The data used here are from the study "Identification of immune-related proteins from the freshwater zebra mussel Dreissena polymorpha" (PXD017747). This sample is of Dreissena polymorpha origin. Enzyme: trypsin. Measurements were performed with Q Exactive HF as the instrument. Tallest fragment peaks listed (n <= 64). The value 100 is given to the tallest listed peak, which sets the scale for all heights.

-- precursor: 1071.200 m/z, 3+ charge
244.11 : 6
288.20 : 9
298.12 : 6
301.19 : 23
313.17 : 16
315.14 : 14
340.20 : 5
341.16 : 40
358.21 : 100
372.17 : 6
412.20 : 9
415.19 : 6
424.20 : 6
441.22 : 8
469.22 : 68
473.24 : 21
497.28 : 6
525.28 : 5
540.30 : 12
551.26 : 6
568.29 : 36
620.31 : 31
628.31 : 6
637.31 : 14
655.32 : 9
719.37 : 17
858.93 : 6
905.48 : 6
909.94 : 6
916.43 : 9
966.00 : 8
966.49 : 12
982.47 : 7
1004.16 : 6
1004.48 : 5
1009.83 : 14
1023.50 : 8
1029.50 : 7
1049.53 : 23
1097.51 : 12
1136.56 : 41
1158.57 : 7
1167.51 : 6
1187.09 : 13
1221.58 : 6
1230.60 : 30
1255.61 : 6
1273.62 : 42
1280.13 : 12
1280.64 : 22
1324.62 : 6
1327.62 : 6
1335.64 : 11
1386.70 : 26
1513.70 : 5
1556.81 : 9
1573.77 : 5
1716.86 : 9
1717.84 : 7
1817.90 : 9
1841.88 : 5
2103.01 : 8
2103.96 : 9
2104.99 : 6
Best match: ALPGWQVSGGNVDLTC(cam)GIIHSGSSVVFDGPGK
Confidence: 99%
Calculated monoisotopic mass: 3210.5768 Da
Share of listed intensity explained: 78%
Species: Dreissena polymorpha
Neutral mass: 3210.578 Da
Residues the ladder does not order: A1-L2, P3-W5, G10-V12, G17-I18, G22-S23, S24-V25, P30-K32
What each peak is: 301.19 y3 | 358.21 y4 | 473.24 y5 | 620.31 y6 | 719.37 y7 | 905.48 y9 | 1049.53 y11 | 1136.56 y12 | 1273.62 y13 | 637.31 y13++ | 1386.70 y14 | 1556.81 y16 | 1716.86 y17 | 858.93 y17++ | 1817.90 y18 | 966.00 y19++ | 1023.50 y20++ | 1158.57 y23++ | 1187.09 y24++ | 1230.60 y25++ | 1280.13 y26++ | 1009.83 y30+++ | 525.28 b5 | 340.20 y4-H2O | 1255.61 y13-H2O | 628.31 y13-H2O++ | 1221.58 y25-H2O++ | 1335.64 y27-NH3++ | 497.28 a5 | 244.11 GW internal | 315.14 WQ internal | 341.16 PGW internal | 372.17 GWQ internal | 469.22 PGWQ internal | 568.29 PGWQV internal | 655.32 PGWQVS internal | 1280.64 y26++ iso1